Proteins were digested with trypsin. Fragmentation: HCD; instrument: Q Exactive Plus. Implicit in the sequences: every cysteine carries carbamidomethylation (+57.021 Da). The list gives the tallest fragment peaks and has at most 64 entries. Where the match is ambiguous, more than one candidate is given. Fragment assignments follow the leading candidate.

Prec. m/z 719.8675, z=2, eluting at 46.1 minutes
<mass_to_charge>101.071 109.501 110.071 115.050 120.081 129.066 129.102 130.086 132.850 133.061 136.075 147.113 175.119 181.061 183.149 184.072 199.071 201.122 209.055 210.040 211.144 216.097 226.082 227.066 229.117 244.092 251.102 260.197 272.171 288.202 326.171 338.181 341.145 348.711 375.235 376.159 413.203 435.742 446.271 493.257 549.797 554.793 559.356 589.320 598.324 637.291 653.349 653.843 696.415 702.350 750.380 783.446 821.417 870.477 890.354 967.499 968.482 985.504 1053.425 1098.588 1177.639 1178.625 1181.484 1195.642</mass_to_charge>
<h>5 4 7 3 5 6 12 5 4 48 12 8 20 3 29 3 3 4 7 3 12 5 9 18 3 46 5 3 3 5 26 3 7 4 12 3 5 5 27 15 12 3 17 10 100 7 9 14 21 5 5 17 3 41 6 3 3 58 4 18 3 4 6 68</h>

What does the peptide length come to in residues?
Length: 13 residues.

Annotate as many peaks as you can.
175.12 y1+
288.20 y2+
375.24 y3+
446.27 y4+
559.36 y5+
696.42 y6+
348.71 y6++
783.45 y7+
870.48 y8+
435.74 y8++
985.50 y9+
493.26 y9++
1098.59 y10+
549.80 y10++
1195.64 y11+
598.32 y11++
244.09 b2+
341.15 b3+
967.50 y9-H2O+
968.48 y9-NH3+
1177.64 y11-H2O+
1178.63 y11-NH3+
589.32 y11-H2O++
653.35 y12-H2O++
653.84 y12-NH3++
226.08 b2-H2O+
227.07 b2-NH3+
216.10 a2+
183.15 internal PL-CO
201.12 internal SI
211.14 internal PL
229.12 internal LD
326.17 internal PLD
338.18 internal SHI
413.20 internal PLDS
637.29 internal PLDSSH
101.07 imm. Q
110.07 imm. H

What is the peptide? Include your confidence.
DQPLDSSHIASIR, probability 0.99

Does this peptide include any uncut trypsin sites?
Zero.

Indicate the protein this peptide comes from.
5-oxoprolinase (OPLAH, O14841), residues 66 to 78.

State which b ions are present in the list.
b2 and b3.